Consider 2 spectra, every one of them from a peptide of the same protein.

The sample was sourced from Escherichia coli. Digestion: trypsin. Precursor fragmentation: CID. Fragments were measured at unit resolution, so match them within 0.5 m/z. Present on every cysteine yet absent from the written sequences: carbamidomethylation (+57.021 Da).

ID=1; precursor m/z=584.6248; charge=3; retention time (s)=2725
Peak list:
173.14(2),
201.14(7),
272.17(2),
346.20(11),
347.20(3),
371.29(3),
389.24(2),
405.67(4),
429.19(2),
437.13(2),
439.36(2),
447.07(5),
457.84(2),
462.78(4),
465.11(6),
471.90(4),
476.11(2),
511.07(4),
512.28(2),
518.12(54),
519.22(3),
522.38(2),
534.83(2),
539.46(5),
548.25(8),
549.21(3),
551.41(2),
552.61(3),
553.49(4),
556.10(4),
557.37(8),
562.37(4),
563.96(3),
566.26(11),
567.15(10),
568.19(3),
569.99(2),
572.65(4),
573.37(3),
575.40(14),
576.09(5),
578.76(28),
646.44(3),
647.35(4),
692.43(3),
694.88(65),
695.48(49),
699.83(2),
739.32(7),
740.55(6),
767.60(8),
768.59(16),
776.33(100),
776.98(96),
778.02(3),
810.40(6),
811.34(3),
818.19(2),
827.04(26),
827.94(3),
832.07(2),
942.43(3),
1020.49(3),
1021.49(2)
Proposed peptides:
- VTYPSTHGVYEETIR | 99%
Annotation:
389.24 y3
647.35 y5
810.40 y6
405.67 y6++
646.44 y11++
694.88 y12++
776.33 y13++
827.04 y14++
201.14 b2
548.25 b5
942.43 b9
471.90 b9++
371.29 y3-H2O
767.60 y13-H2O++
346.20 b3-H2O
173.14 a2
518.12 y13+++ or y4
578.76 prec-H2O+++
549.21 b5 isotope
811.34 y6 isotope

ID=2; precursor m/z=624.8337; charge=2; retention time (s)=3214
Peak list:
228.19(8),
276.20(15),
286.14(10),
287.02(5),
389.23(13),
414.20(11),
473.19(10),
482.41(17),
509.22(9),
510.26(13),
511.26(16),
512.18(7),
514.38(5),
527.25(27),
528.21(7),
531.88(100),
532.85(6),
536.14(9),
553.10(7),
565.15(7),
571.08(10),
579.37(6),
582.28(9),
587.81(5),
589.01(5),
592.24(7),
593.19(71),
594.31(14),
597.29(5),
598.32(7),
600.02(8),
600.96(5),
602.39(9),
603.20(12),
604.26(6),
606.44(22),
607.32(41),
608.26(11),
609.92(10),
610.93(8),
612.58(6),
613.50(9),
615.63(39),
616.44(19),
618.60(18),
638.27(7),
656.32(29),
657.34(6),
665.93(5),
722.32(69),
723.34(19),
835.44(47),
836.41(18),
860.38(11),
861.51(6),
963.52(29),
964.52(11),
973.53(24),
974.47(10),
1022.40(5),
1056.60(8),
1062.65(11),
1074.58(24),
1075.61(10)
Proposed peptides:
- SVVQIEGM[Oxidation]LTR | 99%
Annotation:
276.20 y2
389.23 y3
536.14 y4
593.19 y5
722.32 y6
835.44 y7
963.52 y8
482.41 y8++
1062.65 y9
531.88 y9++
286.14 b3
414.20 b4
527.25 b5
656.32 b6
860.38 b8
973.53 b9
1074.58 b10
509.22 b5-H2O
510.26 b5-NH3
638.27 b6-H2O
1056.60 b10-H2O
615.63 prec-H2O++
528.21 b5 isotope
594.31 y5 isotope
657.34 b6 isotope
723.34 y6 isotope
836.41 y7 isotope
861.51 b8 isotope
964.52 y8 isotope
974.47 b9 isotope
1075.61 b10 isotope

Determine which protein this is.
Glycine dehydrogenase (decarboxylating) (gcvP, Q8XD33).

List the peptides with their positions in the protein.
VTYPSTHGVYEETIR (651-665), SVVQIEGMLTR (738-748).

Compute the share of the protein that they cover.
3% of the protein: 26 of 957 residues.